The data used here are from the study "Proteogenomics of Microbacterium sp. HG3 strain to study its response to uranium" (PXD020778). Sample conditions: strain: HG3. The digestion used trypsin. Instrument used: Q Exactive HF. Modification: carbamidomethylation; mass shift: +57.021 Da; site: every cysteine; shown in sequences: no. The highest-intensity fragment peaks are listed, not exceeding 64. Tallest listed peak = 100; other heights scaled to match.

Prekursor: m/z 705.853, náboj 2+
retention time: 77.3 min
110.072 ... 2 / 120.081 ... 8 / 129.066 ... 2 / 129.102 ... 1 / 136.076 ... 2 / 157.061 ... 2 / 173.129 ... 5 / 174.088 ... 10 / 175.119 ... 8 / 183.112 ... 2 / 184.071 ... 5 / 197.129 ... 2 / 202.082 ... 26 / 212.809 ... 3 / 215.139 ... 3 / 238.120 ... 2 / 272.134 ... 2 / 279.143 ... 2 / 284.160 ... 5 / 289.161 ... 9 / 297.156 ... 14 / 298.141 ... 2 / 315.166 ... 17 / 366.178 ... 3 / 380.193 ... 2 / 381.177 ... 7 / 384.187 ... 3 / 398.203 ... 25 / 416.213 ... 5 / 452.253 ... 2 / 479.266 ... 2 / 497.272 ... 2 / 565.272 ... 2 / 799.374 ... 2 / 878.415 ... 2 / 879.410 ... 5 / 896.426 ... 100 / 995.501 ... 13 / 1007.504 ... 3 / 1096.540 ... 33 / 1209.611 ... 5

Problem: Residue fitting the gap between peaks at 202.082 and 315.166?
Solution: Between the peaks lies a gap of 113.084, matching leucine or isoleucine (L/I), for which the residue mass is 113.084.

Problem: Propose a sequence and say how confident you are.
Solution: {"NSITVPSFFENR": "near certain"}

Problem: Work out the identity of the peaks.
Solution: y7 896.43; y9 1096.54; b2 202.08; b4-H2O 398.20; b3 315.17; b3-H2O 297.16; y8 995.50; a2 174.09; y2 289.16; y1 175.12; imm(F) 120.08; internal VPS 284.16; b2-H2O 184.07; b4 416.21; internal IT 215.14; b5-H2O 497.27; y6 799.37; internal VP 197.13; b3-NH3 298.14; y7-H2O 878.42; y4 565.27; y2-NH3 272.13

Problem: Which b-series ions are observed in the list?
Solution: b2, b3 and b4.

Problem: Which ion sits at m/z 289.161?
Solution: Identity of m/z 289.161: y2 - the last 2 residues (NR), charge 1+.

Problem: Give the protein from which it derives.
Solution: Sodium/proline symporter (putP, A0AAJ6ARE2, Microbacterium maritypicum), residues 106 to 117.